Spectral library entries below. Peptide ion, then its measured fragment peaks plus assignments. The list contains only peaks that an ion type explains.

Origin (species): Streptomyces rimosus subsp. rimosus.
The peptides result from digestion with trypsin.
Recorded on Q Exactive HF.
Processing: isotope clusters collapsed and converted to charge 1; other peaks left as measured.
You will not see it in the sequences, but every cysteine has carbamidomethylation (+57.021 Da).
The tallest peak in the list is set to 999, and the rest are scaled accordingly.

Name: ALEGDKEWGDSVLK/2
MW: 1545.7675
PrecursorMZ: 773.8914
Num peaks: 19
129.103 762 y1-H2O+
130.087 326 y1-NH3+
147.113 675 y1+
157.134 999 a2+
159.091 143 immonium W
185.129 754 b2+
243.134 225 internal LE
260.197 517 y2+
446.299 293 y4+
618.349 188 y6+
672.831 157 y12-H2O++
743.354 243 b7+
804.426 422 y7+
933.469 333 y8+
1061.568 169 y9+
1170.509 158 b11-H2O+
1188.508 177 b11+
1287.589 165 b12+
1362.653 581 y12+
Estimated confidence: firm, 99%

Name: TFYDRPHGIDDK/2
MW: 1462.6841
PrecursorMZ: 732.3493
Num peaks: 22
120.082 99 immonium F
129.103 255 y1-H2O+
130.087 164 y1-NH3+
136.076 127 immonium Y
147.113 304 y1+
221.129 999 a2+
244.130 55 y2-H2O+
249.124 282 b2+
262.140 703 y2+
377.167 282 y3+
547.273 237 y5+
683.317 280 b5+
781.383 160 y7+
889.431 119 a7+
917.428 290 b7+
937.485 94 y8+
974.448 283 b8+
1197.567 50 y10-H2O+
1202.561 173 b10+
1215.572 217 y10+
1317.587 250 b11+
1362.645 128 y11+
Estimated confidence: firm, 99%